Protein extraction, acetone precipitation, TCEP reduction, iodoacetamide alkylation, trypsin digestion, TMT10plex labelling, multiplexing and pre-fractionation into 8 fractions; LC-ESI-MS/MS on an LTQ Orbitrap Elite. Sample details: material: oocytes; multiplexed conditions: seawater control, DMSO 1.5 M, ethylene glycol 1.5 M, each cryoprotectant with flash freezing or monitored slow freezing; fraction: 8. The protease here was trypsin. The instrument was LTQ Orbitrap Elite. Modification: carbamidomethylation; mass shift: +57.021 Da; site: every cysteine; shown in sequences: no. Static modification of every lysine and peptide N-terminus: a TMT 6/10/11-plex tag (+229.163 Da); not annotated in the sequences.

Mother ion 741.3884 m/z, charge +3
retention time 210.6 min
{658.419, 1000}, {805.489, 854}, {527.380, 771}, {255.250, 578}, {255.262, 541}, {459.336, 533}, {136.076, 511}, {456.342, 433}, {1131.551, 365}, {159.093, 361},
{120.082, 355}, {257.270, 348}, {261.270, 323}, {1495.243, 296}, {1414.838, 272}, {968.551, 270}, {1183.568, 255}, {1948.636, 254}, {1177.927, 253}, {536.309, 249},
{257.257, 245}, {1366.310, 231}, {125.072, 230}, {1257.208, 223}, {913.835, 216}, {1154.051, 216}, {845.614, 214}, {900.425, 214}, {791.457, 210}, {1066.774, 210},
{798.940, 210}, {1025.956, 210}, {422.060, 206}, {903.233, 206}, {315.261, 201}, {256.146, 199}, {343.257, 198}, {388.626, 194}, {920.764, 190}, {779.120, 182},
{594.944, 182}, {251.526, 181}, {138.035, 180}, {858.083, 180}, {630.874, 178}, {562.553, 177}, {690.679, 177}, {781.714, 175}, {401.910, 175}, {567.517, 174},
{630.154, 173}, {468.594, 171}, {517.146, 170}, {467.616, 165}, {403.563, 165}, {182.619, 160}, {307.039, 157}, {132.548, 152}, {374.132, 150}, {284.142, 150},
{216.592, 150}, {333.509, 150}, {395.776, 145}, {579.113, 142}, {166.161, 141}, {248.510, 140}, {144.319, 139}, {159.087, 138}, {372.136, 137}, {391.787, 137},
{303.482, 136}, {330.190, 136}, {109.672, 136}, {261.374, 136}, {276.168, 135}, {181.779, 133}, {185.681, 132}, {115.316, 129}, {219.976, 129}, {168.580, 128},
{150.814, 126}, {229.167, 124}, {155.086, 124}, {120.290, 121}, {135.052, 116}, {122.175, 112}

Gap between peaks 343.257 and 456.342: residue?
The gap comes to 113.085. The residue that fits is leucine or isoleucine (L/I), residue mass 113.084.

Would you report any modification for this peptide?
None to report.

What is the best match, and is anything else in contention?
{"ILAMFYAPWCGFCK": "99%"}

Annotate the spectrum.
658.42: b4, 805.49: b5, 527.38: b3, 136.08: immonium Y, 456.34: b2, 159.09: immonium W, 120.08: immonium F, 968.55: b6, 1183.57: y7, 536.31: y2, 900.43: y5, 315.26: a1, 343.26: b1